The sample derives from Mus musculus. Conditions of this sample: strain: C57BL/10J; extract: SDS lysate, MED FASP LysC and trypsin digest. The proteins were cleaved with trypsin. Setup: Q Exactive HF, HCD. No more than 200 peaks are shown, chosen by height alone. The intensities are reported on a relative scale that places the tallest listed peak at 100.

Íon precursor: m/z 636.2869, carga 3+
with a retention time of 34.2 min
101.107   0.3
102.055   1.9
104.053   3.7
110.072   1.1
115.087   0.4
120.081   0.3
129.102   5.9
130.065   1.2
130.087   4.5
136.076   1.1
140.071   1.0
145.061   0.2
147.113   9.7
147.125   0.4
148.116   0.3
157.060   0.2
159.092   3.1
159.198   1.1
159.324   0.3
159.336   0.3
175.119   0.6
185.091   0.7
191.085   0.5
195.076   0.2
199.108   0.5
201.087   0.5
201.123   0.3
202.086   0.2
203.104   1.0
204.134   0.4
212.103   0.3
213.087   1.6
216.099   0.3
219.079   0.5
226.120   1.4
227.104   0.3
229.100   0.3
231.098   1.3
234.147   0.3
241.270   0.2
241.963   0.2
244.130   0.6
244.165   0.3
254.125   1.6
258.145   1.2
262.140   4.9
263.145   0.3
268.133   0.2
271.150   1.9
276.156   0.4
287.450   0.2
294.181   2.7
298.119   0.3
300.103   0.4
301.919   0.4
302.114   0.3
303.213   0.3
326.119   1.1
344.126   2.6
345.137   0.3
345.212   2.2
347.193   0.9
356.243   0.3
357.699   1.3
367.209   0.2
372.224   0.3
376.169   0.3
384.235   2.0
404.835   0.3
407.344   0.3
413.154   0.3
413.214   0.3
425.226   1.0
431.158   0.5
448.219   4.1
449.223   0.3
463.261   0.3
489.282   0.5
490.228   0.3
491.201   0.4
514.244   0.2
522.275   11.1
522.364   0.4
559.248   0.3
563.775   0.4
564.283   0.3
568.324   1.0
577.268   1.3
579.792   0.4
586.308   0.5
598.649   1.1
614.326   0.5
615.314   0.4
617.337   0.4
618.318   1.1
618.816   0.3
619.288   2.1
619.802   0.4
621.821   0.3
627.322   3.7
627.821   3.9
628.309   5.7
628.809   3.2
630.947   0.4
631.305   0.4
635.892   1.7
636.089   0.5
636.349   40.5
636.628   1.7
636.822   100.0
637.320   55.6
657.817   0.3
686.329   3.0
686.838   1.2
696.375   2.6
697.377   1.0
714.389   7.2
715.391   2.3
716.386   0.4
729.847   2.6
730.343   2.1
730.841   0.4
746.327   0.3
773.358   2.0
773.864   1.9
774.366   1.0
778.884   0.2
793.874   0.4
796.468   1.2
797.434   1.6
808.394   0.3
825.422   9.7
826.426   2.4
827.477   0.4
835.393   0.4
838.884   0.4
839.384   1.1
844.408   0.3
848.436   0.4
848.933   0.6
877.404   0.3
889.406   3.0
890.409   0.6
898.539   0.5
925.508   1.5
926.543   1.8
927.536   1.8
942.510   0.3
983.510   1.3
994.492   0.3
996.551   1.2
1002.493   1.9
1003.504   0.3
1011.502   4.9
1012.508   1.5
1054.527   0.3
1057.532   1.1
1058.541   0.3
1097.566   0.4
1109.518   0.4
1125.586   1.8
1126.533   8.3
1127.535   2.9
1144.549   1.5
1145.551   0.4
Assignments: 147.113 (y1), 303.213 (y2), 489.282 (y4), 617.337 (y5), 714.389 (y6), 357.699 (y6(2+)), 827.477 (y7), 942.510 (y8), 1057.532 (y9), 657.817 (y12(2+)), 686.329 (y13(2+)), 729.847 (y14(2+)), 773.358 (y15(2+)), 838.884 (y16(2+)), 889.406 (y17(2+)), 231.098 (b2), 129.102 (y1-H2O), 130.087 (y1-NH3), 696.375 (y6-H2O), 213.087 (b2-H2O), 344.126 (b3-H2O), 431.158 (b4-H2O), 102.055 (a1), 203.104 (a2), 101.107 (K immonium), 104.053 (M immonium), 148.116 (y1 13C), 697.377 (y6-H2O 13C), 715.391 (y6 13C), 730.343 (y14(2+) 13C), 730.841 (y14(2+) 13C2), 773.864 (y15(2+) 13C), 774.366 (y15(2+) 13C2), 1058.541 (y9 13C)
Match: ETMSSGGAEDDIPQGERK, 0.90; or ETMSSGGAEDDIPQGREK, 0.10
The order of two neighbouring residues is in doubt.
PTMs: none | Formula: C75H123N23O33S | Error: +0.8 ppm | Explained intensity: 17% | Backbone bonds with an ion: 14 of 17 | Taxon: Mus musculus | Stretches of unproven order: G7-E9, G15-E16
Likely co-fragmented peptide: NRLPSQEWDK, 2+, precursor 636.82. Ions: 262.140 (y2), 271.150 (b2), 384.235 (b3), 448.219 (y3), 568.324 (b5), 825.422 (b7), 1002.493 (y8), 1011.502 (b8), 1126.533 (b9)